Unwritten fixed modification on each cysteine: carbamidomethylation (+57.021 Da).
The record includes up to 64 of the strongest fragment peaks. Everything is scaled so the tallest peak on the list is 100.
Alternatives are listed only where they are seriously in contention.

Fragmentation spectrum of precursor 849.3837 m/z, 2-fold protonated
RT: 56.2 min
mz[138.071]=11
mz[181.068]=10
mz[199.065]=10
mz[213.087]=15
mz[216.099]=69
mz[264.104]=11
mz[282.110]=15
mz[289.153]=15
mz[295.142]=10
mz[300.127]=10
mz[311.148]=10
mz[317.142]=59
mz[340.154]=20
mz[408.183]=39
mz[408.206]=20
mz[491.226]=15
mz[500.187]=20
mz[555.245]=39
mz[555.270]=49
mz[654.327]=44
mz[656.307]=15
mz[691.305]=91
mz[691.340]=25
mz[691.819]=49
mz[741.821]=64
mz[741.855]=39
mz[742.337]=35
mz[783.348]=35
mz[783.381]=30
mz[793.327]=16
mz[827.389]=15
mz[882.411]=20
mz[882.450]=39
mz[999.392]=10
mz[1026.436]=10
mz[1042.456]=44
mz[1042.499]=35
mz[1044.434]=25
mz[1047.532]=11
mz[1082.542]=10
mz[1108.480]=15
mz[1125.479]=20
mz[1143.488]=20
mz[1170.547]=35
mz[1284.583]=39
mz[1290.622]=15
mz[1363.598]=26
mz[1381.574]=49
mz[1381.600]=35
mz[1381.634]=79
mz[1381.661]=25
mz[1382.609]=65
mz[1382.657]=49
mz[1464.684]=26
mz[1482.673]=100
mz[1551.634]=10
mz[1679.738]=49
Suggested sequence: SQTPNQCVEVFCTK
Estimated probability: 99%
Mods: only the fixed ones
Chemical formula: C70H112N20O25S2
Calculated monoisotopic mass: 1696.7549 Da
Error: -1.2 ppm
Bond coverage: 11 of 13
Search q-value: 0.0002
Protein: CUB domain-containing protein (D915_005998, A0A4E0R982)
Protein positions: 179-192
Protein's organism: Fasciola hepatica
Neutral mass: 1696.753 Da
Fragment annotation:
mz[138.071]=11 none
mz[181.068]=10 none
mz[199.065]=10 none
mz[213.087]=15 none
mz[216.099]=69 b2
mz[264.104]=11 none
mz[282.110]=15 none
mz[289.153]=15 a3
mz[295.142]=10 none
mz[300.127]=10 none
mz[311.148]=10 none
mz[317.142]=59 b3
mz[340.154]=20 none
mz[408.183]=39 y3
mz[408.206]=20 none
mz[491.226]=15 none
mz[500.187]=20 none
mz[555.245]=39 none
mz[555.270]=49 y4
mz[654.327]=44 y5
mz[656.307]=15 b6
mz[691.305]=91 y11(2+)
mz[691.340]=25 none
mz[691.819]=49 none
mz[741.821]=64 none
mz[741.855]=39 none
mz[742.337]=35 none
mz[783.348]=35 none
mz[783.381]=30 y6
mz[793.327]=16 none
mz[827.389]=15 none
mz[882.411]=20 none
mz[882.450]=39 y7
mz[999.392]=10 none
mz[1026.436]=10 b9-H2O
mz[1042.456]=44 y8
mz[1042.499]=35 none
mz[1044.434]=25 b9
mz[1047.532]=11 none
mz[1082.542]=10 none
mz[1108.480]=15 none
mz[1125.479]=20 b10-H2O
mz[1143.488]=20 b10
mz[1170.547]=35 y9
mz[1284.583]=39 y10
mz[1290.622]=15 none
mz[1363.598]=26 y11-H2O
mz[1381.574]=49 none
mz[1381.600]=35 none
mz[1381.634]=79 y11
mz[1381.661]=25 none
mz[1382.609]=65 none
mz[1382.657]=49 none
mz[1464.684]=26 y12-H2O
mz[1482.673]=100 y12
mz[1551.634]=10 b13
mz[1679.738]=49 none

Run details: Derived from Fasciola hepatica. Recorded for this sample: material: extracellular vesicles from excretory-secretory products; time: adult stage, 5 h culture; extract: gravity flow dialysis isolation. enzyme=trypsin.